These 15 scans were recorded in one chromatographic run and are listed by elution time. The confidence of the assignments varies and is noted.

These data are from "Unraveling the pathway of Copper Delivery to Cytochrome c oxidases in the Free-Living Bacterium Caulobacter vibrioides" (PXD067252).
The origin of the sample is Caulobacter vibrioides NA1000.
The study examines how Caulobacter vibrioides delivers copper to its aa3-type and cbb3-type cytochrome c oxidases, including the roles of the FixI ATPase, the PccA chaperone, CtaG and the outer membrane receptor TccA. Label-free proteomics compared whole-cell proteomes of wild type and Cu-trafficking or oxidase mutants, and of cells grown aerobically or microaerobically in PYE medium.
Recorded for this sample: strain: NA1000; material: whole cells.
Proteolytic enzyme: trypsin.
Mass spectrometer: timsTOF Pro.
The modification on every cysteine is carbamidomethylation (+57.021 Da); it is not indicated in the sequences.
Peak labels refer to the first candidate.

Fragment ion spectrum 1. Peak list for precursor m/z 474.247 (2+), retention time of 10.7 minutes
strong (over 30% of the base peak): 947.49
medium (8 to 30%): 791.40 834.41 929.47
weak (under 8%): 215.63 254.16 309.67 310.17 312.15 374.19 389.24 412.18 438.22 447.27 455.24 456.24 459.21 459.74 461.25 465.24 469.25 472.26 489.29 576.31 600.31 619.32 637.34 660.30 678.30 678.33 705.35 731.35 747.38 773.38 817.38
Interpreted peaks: y(4) = 489.29; y(5)++ = 309.67; y(6) = 747.38; y(6)++ = 374.19; y(7) = 834.41; b(4) = 459.21; b(7) = 773.38; y(4)-NH3 = 472.26; y(7)-NH3 = 817.38; b(3)-H2O = 312.15; precursor-H2O++ = 465.24; precursor = 947.49
ID: LSEETGRR
Chance of being right: 99%
Other contenders: none in contention
Elemental formula: C37H66N14O15 | Species: Caulobacter vibrioides | Observed mass: 946.479 Da

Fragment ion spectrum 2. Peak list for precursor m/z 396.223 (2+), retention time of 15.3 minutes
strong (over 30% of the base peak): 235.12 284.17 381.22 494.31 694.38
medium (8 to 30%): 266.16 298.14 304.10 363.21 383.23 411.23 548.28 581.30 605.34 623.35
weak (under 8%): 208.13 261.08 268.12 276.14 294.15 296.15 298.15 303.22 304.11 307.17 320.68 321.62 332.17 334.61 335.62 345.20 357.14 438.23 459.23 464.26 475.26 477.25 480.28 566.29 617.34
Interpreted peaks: y(2) = 284.17; y(3) = 381.22; y(4) = 494.31; y(5) = 623.35; y(6) = 694.38; b(3) = 298.14; b(4) = 411.23; y(2)-H2O = 266.16; y(3)-H2O = 363.21; y(5)-H2O = 605.34; internal PH = 235.12; internal ELPH = 477.25
ID: PAELPHK
Chance of being right: 99%
Other contenders: none in contention
Elemental formula: C36H58N10O10 | Species: Caulobacter vibrioides | Observed mass: 790.431 Da

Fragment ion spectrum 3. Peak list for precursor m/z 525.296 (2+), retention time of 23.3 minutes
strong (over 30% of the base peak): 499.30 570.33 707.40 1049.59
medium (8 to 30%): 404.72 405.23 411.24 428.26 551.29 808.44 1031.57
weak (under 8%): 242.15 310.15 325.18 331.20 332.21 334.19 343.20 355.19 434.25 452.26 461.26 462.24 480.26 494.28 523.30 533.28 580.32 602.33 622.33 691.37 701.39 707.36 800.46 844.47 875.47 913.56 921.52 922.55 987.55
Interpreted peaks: y(3) = 331.20; y(4) = 428.26; y(5) = 499.30; y(6) = 570.33; y(7) = 707.40; y(8) = 808.44; y(8)++ = 404.72; y(9) = 921.52; y(9)++ = 461.26; b(3) = 242.15; b(4) = 343.20; b(5) = 480.26; b(6) = 551.29; b(7) = 622.33; b(10) = 875.47; y(4)-NH3 = 411.24; y(9)-H2O++ = 452.26; b(4)-H2O = 325.18; b(5)-H2O = 462.24; b(6)-H2O = 533.28; a(6) = 523.30; precursor = 1049.59; internal THA = 310.15
ID: GALTHAAPGVR
Chance of being right: 99%
Other contenders: none in contention
Elemental formula: C45H76N16O13 | Species: Caulobacter vibrioides | Observed mass: 1048.577 Da

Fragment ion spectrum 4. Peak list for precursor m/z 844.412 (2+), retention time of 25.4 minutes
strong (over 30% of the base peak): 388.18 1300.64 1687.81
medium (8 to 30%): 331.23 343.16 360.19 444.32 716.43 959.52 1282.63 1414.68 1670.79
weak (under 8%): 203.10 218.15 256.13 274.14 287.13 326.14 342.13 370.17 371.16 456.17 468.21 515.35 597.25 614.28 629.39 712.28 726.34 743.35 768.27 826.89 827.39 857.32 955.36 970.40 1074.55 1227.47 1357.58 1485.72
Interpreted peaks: y(2) = 218.15; y(3) = 331.23; y(4) = 444.32; y(5) = 515.35; y(6) = 629.39; y(7) = 716.43; y(9) = 959.52; y(10) = 1074.55; y(12) = 1300.64; y(13) = 1414.68; y(14) = 1485.72; b(2) = 203.10; b(3) = 274.14; b(4) = 388.18; b(6) = 614.28; b(13) = 1357.58; y(12)-H2O = 1282.63; b(3)-H2O = 256.13; b(4)-H2O = 370.17; b(4)-NH3 = 371.16; b(5)-NH3 = 468.21; b(6)-NH3 = 597.25; b(7)-NH3 = 712.28; b(9)-NH3 = 955.36; b(12)-NH3 = 1227.47; a(4) = 360.19; precursor = 1687.81; internal TAN = 287.13; internal PED = 342.13; internal NPED = 456.17
ID: TTANPEDNQ(+0.98)SNAILAK
Chance of being right: 65%
Other contenders: TTANPEDN(+0.98)QSNAILAK, probability 35%
Same sequence; the site is what is uncertain.
Species: Caulobacter vibrioides | Observed mass: 1686.809 Da

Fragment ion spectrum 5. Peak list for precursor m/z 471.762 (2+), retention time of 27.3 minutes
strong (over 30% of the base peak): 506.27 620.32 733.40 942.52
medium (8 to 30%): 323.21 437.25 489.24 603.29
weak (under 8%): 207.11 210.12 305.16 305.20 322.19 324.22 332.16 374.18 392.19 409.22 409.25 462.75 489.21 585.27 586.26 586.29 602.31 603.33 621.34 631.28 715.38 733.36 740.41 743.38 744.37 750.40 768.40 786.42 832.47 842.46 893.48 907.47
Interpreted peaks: none
ID: none found
Observed mass: 941.509 Da

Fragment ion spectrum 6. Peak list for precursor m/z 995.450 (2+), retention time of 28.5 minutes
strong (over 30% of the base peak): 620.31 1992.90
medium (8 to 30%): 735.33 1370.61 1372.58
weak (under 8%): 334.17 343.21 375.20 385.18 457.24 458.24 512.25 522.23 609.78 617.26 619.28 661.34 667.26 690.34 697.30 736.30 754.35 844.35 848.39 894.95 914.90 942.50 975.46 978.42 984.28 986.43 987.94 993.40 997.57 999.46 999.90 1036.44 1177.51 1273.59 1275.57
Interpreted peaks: y(3) = 343.21; y(4) = 457.24; y(5) = 620.31; y(6) = 735.33; b(4) = 375.20; b(7) = 754.35; b(12) = 1370.61; y(10)-H2O++ = 609.78; b(11)-H2O++ = 619.28; precursor-H2O++ = 986.43
ID: VGFAYTDTDREN(+0.98)YNPAR
Chance of being right: 50%
Other contenders: none of these, probability 50%
Observed mass: 1988.885 Da

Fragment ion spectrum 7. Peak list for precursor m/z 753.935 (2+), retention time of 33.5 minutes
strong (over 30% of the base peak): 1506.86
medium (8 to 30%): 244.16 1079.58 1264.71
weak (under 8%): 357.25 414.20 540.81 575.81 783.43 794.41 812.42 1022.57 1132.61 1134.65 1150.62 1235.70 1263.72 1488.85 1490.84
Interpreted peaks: y(2) = 244.16; y(3) = 357.25; b(4) = 414.20; b(8) = 812.42; b(10) = 1022.57; b(11) = 1079.58; b(12) = 1150.62; b(12)++ = 575.81; b(13) = 1263.72; b(8)-H2O = 794.41; b(12)-H2O = 1132.61; a(13) = 1235.70; precursor = 1506.86
ID: EGARPTVTPLGAIPK
Chance of being right: 90%
Other contenders: none in contention
Elemental formula: C67H115N19O20 | Species: Caulobacter vibrioides | Observed mass: 1505.855 Da

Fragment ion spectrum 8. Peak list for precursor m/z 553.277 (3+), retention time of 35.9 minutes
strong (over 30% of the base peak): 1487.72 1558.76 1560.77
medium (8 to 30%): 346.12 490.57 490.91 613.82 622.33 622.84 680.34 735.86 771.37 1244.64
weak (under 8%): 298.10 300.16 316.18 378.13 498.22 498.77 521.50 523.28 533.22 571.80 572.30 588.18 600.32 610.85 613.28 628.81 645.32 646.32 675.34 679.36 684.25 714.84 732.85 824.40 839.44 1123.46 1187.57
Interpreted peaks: y(4) = 645.32; y(6) = 839.44; y(8)++ = 571.80; y(9)++ = 622.33; y(11) = 1487.72; y(12) = 1558.76; b(3) = 300.16; y(9)-NH3++ = 613.82; y(11)-NH3++ = 735.86; y(12)-NH3++ = 771.37; b(5)-H2O = 498.22; internal EDT = 346.12; y(9)++ iso1 = 622.84
ID: VAEDTFRPPWFHR
Chance of being right: 95%
Other contenders: none in contention
Elemental formula: C78H108N22O19 | Species: Caulobacter vibrioides | Observed mass: 1656.809 Da

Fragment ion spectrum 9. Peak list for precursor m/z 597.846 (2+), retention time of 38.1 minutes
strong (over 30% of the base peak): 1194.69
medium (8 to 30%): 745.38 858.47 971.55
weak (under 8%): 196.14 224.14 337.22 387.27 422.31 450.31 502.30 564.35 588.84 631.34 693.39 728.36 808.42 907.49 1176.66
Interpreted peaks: none
ID: no reliable match
Observed mass: 1193.677 Da

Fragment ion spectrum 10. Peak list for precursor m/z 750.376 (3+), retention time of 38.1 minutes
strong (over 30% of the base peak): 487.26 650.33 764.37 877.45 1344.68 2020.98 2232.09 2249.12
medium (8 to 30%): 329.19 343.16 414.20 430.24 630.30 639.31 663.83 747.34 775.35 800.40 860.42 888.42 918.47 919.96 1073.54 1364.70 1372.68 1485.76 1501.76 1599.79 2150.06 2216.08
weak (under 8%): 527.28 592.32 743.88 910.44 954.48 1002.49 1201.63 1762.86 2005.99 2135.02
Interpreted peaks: y(3) = 329.19; y(4) = 430.24; y(5) = 487.26; y(6) = 650.33; y(7) = 764.37; y(8) = 877.45; y(11) = 1201.63; y(12) = 1364.70; y(16)++ = 918.47; y(18) = 2020.98; y(19) = 2150.06; b(3) = 343.16; b(4) = 414.20; b(5) = 527.28; b(11)++ = 630.30; b(12) = 1372.68; b(13) = 1485.76; b(14) = 1599.79; b(14)++ = 800.40; b(15) = 1762.86; b(16)++ = 910.44; y(7)-NH3 = 747.34; y(8)-NH3 = 860.42; y(11)-H2O++ = 592.32; y(18)-NH3++ = 1002.49; a(12) = 1344.68; precursor = 2249.12
ID: VENALDKDYQT(-18.01)ILNYGTPGR
Chance of being right: 65%
Other contenders: VENALD(-18.01)KDYQTILNYGTPGR, probability 10%; VENALDKD(-18.01)YQTILNYGTPGR, probability 10%; none of these, probability 15%
Same sequence; the site is what is uncertain.
Species: Caulobacter vibrioides | Observed mass: 2248.106 Da

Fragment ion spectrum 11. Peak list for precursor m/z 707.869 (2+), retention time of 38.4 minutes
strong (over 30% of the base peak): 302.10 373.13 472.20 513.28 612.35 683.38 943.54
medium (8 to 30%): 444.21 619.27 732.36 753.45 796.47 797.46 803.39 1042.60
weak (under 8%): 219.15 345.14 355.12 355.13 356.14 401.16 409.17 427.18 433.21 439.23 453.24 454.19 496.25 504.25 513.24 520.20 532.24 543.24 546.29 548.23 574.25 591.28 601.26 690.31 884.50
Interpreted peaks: y(5) = 513.28; y(6) = 612.35; y(7) = 683.38; y(8) = 796.47; y(9) = 943.54; y(10) = 1042.60; b(3) = 302.10; b(4) = 373.13; b(5) = 472.20; b(6) = 619.27; b(7) = 732.36; b(8) = 803.39; y(4)-NH3 = 439.23; y(5)-NH3 = 496.25; b(4)-H2O = 355.12; b(5)-H2O = 454.19; b(6)-H2O = 601.26; a(4) = 345.14; a(5) = 444.21; a(6) = 591.28; internal DAVF = 433.21
ID: DADAVFIAVGTPT(-18.01)R
Chance of being right: 45%
Other contenders: DADAVFIAVGT(-18.01)PTR, probability 45%
Same sequence; the site is what is uncertain.
Observed mass: 1413.723 Da

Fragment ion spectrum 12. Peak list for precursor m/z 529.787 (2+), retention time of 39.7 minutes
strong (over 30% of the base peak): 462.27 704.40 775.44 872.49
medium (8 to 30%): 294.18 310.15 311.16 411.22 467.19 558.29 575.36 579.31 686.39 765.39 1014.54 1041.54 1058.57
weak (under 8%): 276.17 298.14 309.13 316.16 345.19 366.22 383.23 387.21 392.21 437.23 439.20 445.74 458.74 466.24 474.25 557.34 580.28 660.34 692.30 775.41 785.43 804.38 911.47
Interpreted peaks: y(2) = 294.18; y(4) = 462.27; y(5) = 575.36; y(6) = 704.40; y(7) = 775.44; y(8) = 872.49; b(7) = 765.39; y(6)-H2O = 686.39; precursor = 1058.57; internal PAE = 298.14; internal PAF = 316.16; internal PAEI = 411.22; internal PAEIPA = 579.31
ID: WPAEIPAFK
Chance of being right: 99%
Other contenders: none in contention
Elemental formula: C53H75N11O12 | Species: Caulobacter vibrioides | Observed mass: 1057.559 Da

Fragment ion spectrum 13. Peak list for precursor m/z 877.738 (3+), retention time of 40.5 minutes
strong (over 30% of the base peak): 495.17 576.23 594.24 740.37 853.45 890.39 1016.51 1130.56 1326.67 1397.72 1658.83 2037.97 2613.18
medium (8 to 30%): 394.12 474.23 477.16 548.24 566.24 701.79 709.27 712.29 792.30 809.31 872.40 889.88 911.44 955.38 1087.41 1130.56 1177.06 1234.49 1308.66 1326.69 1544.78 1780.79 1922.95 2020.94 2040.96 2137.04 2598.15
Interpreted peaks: y(6) = 740.37; y(7) = 853.45; y(8) = 1016.51; y(9) = 1130.56; y(11) = 1326.67; y(12) = 1397.72; y(13) = 1544.78; y(14) = 1658.83; y(15)++ = 911.44; y(16) = 1922.95; y(17) = 2037.97; y(18) = 2137.04; y(20)++ = 1177.06; b(3) = 394.12; b(4) = 495.17; b(5) = 594.24; b(6) = 709.27; b(9) = 1087.41; b(10) = 1234.49; y(11)-H2O = 1308.66; y(17)-NH3 = 2020.94; b(4)-H2O = 477.16; b(5)-H2O = 576.23; b(7)-H2O = 792.30; b(8)-H2O = 955.38; a(5) = 566.24; internal PVNY = 474.23
ID: YDDTVDTYNFAPVNYIQT(-18.01)PQER
Chance of being right: 60%
Other contenders: YDDTVDTYNFAPVNYIQTPQE(-18.01)R, probability 25%; none of these, probability 15%
Same sequence; the site is what is uncertain.
Species: Caulobacter vibrioides | Observed mass: 2630.192 Da

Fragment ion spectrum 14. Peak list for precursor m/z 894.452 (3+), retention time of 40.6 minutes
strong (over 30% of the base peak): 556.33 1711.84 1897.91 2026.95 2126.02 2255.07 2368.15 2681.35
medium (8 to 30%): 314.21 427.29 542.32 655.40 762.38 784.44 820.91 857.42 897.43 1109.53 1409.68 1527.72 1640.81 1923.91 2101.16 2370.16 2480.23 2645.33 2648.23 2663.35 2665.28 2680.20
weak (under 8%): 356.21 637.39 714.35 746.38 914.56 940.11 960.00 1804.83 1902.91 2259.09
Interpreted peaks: y(7) = 746.38; y(14) = 1527.72; y(15) = 1640.81; y(15)++ = 820.91; y(16) = 1711.84; y(18) = 1897.91; y(19) = 2026.95; y(20) = 2126.02; y(21) = 2255.07; y(22) = 2368.15; b(3) = 314.21; b(4) = 427.29; b(5) = 556.33; b(6) = 655.40; b(7) = 784.44; b(6)-H2O = 637.39; precursor = 2681.35; internal LLE = 356.21
ID: SLLLEVEDAALNNRPNDATVDAQGR
Chance of being right: 90%
Other contenders: none in contention
Elemental formula: C111H185N35O42 | Species: Caulobacter vibrioides | Observed mass: 2680.334 Da

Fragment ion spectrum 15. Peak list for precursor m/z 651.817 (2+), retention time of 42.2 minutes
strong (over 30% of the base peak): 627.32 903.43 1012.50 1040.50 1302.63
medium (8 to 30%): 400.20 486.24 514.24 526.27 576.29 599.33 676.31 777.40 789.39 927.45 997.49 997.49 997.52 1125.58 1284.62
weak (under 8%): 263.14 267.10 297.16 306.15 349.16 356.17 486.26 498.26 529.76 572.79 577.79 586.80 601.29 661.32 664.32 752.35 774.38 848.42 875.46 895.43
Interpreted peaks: y(2) = 263.14; y(3) = 400.20; y(5) = 676.31; y(6) = 789.39; y(8) = 997.49; y(9)++ = 572.79; y(10)++ = 601.29; b(3) = 306.15; b(5) = 514.24; b(6) = 627.32; b(7) = 774.38; b(8) = 903.43; b(9) = 1040.50; a(5) = 486.24; a(6) = 599.33; a(9) = 1012.50; precursor = 1302.63; internal FAH = 356.17
ID: TGFAHLFEHLM
Chance of being right: 99%
Other contenders: none in contention
Elemental formula: C61H87N15O15S | Species: Caulobacter vibrioides | Observed mass: 1301.619 Da